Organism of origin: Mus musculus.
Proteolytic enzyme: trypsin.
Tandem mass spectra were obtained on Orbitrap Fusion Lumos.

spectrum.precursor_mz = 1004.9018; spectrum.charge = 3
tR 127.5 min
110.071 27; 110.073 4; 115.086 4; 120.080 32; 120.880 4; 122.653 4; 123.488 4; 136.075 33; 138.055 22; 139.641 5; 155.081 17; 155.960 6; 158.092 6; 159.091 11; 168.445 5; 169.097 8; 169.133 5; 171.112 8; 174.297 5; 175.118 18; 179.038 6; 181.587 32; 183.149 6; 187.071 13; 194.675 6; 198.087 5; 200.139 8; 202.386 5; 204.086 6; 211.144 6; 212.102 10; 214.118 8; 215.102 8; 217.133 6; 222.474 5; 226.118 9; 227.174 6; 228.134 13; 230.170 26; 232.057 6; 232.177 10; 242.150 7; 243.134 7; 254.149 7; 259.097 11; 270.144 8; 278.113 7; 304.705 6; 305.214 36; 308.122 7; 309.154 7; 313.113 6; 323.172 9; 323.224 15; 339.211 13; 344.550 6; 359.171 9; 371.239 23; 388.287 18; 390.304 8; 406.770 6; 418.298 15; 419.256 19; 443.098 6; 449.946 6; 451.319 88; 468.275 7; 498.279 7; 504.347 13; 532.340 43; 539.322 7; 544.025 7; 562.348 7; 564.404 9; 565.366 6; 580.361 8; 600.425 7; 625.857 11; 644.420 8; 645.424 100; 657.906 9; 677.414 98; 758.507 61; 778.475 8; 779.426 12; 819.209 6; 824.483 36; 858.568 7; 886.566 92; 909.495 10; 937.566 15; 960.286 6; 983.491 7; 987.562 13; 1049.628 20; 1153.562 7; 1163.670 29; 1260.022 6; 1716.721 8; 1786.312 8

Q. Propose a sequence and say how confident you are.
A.
#1 [TMTpro]-NLLLQYNSGEELAVNIIFPEK[TMTpro], probability 99%

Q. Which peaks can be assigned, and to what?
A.
- imm. F, 120.08
- imm. Y, 136.08
- internal AV, 171.11
- internal GE, 187.07
- internal NI-CO, 200.14
- internal VN, 214.12
- internal LL, 227.17
- internal NI, 228.13
- internal LQ, 242.15
- internal EL, 243.13
- internal YN, 278.11
- whole tag, 305.21
- y3++, 339.21
- b1, 419.26
- y1, 451.32
- a2, 504.35
- b2, 532.34
- y2-H2O, 562.35
- y2, 580.36
- b3, 645.42
- y3, 677.41
- b4, 758.51
- y4, 824.48
- a5, 858.57
- b5, 886.57
- y5, 937.57
- b6, 1049.63
- b7, 1163.67

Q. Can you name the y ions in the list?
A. y1, y2, y3, y4 and y5.